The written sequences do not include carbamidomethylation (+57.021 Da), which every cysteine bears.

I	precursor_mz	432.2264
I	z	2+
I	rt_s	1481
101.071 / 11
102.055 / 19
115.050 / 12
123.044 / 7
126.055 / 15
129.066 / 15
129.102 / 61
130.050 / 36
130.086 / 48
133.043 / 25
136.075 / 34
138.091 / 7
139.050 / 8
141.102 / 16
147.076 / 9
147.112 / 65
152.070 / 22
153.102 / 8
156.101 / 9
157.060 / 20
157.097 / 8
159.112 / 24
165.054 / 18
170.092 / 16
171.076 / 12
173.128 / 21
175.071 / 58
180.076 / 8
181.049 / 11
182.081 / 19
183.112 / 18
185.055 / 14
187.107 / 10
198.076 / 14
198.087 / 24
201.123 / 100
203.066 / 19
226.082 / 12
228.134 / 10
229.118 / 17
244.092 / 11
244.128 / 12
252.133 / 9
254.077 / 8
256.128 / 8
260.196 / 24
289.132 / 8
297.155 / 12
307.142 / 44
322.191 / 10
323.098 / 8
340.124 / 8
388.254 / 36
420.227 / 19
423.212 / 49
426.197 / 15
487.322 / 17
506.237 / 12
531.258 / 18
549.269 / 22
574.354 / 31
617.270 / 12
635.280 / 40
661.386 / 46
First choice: DSSSVGALK [0.99]
Molecular formula: C35H62N10O15
Calculated monoisotopic mass: 862.4396 Da
Precursor error: -1.6 ppm
Explained intensity: 33%
Bond coverage: 6 of 8
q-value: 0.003
Precursor neutral mass: 862.438 Da
Order not fixed by the main ion series: D1-S2, G6-A7
Labelled peaks:
y1-18	129.102
y1-17	130.086
y1	147.112
a2	175.071
b2-18	185.055
b2	203.066
int. VGA	228.134
int. SVG	244.128
y2	260.196
y7-18(2+)	322.191
y4	388.254
y5	487.322
y6	574.354
y7	661.386

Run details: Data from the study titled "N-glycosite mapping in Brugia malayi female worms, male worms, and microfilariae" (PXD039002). Taxonomy: Brugia malayi. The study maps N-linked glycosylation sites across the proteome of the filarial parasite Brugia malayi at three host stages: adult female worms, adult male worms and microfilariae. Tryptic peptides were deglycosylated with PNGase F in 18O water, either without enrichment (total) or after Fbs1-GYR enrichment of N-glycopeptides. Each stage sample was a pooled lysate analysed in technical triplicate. Experimental condition: material: microfilariae; time: microfilariae; treatment: PNGase F deglycosylation in 18O water; extract: total tryptic peptides (no enrichment). The proteins had been digested by trypsin. Spectra from Q Exactive, fragmentation method HCD.